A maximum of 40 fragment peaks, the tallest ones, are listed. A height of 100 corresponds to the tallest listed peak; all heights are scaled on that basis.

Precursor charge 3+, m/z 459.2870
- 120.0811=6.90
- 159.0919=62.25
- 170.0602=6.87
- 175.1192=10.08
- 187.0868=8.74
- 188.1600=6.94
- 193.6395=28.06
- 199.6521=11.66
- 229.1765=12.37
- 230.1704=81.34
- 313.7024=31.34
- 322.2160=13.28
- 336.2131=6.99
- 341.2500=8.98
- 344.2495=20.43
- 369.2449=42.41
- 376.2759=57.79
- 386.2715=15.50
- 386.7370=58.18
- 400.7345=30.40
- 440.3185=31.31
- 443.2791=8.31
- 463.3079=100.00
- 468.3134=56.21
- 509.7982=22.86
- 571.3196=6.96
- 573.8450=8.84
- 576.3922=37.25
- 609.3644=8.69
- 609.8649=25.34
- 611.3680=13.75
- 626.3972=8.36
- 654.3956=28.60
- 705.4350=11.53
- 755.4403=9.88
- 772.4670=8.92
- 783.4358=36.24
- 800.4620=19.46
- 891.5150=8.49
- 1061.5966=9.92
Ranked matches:
- [TMT6plex]-RVWELSK[TMT6plex] (confidence 99%)
Chemical formula: C58[13C]8H108N14[15N]2O15
Precursor error: +0.2 ppm
Backbone bonds with an ion: 6 of 6
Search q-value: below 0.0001
Fragment ions:
ion	m/z
immonium W	159.0919
b1²⁺	193.6395
cleaved tag	230.1704
b3²⁺	336.2131
y1	376.2759
b1	386.2715
b4²⁺	400.7345
y2	463.3079
b2-NH3	468.3134
y3	576.3922
b3-NH3	654.3956
y4	705.4350
a4	772.4670
b4-NH3	783.4358
b4	800.4620
y5	891.5150

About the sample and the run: The analysed material came from Mus musculus. Experimental condition: material: liver. The proteins underwent trypsin digestion. Instrument used: Q Exactive HF.